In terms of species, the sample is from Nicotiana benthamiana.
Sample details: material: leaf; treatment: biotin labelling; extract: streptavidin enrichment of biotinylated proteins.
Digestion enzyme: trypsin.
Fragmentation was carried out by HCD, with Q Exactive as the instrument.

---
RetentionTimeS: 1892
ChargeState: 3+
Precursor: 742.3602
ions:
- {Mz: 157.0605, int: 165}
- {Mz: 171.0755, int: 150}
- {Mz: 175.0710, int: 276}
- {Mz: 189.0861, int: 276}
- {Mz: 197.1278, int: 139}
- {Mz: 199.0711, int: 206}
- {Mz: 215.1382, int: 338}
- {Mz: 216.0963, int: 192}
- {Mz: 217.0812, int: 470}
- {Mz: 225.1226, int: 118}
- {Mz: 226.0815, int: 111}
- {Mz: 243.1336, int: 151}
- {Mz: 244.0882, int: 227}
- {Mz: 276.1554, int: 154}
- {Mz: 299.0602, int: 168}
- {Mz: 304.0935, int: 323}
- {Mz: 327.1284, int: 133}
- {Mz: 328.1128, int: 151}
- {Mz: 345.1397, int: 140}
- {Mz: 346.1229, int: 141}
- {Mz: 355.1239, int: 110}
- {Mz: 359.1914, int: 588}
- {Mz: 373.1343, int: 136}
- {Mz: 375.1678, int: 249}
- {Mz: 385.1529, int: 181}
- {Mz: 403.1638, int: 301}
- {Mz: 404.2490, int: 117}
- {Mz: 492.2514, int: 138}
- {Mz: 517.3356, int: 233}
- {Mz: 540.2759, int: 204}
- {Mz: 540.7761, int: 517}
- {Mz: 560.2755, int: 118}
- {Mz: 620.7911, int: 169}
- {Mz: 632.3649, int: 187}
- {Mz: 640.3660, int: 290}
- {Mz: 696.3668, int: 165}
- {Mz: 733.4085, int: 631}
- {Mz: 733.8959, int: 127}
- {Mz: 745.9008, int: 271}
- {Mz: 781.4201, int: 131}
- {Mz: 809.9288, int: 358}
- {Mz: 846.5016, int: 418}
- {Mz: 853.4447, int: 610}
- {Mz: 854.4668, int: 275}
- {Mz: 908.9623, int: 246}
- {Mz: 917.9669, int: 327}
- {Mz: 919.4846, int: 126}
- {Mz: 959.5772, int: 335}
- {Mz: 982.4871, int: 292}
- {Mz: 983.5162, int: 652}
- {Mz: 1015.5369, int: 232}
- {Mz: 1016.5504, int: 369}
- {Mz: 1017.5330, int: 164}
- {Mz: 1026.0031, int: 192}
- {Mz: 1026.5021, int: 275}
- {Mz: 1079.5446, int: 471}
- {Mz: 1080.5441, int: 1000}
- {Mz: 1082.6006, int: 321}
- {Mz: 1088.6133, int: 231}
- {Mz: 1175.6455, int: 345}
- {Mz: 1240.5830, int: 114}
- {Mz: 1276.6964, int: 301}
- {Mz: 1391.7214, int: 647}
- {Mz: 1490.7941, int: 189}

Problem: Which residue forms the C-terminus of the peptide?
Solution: It is lysine (K).

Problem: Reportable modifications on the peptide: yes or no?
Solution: Modifications to report: none.

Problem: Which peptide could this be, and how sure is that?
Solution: SSSEESGAVDTSELLTDLKEK
Chance of being right: 99%

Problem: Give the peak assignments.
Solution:
| m/z | ion |
|---|---|
| 1391.7214 | y12 |
| 733.4085 | y6 |
| 853.4447 | y16++ |
| 217.0812 | internal SE |
| 809.9288 | y15++ |
| 1175.6455 | y10 |
| 215.1382 | internal LT |
| 959.5772 | y8 |
| 917.9669 | y17++ |
| 1276.6964 | y11 |
| 982.4871 | y18++ |
| 189.0861 | internal TS |
| 175.0710 | b2 |
| 1026.5021 | y19++ iso1 |
| 745.9008 | y13++ |
| 908.9623 | y17-H2O++ |
| 517.3356 | y4 |
| 1088.6133 | y9 |
| 199.0711 | internal SE-H2O |
| 216.0963 | internal SGA |
| 1026.0031 | y19++ |
| 1490.7941 | y13 |
| 632.3649 | y5 |
| 696.3668 | y12++ |
| 157.0605 | b2-H2O |
| 276.1554 | y2 |
| 328.1128 | internal SEE-H2O |
| 243.1336 | internal EL |
| 171.0755 | internal TS-H2O |
| 346.1229 | internal SEE |
| 345.1397 | internal ESGA |
| 197.1278 | internal LT-H2O |
| 373.1343 | b4-H2O |
| 781.4201 | y14++ |
| 225.1226 | internal EL-H2O |
| 404.2490 | y3 |

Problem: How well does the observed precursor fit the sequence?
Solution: Using the theoretical m/z of 742.3604, one obtains an error of -0.3 ppm.

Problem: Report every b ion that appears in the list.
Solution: b2.

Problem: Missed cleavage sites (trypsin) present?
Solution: Cleavage did not occur after K19; the total is 1.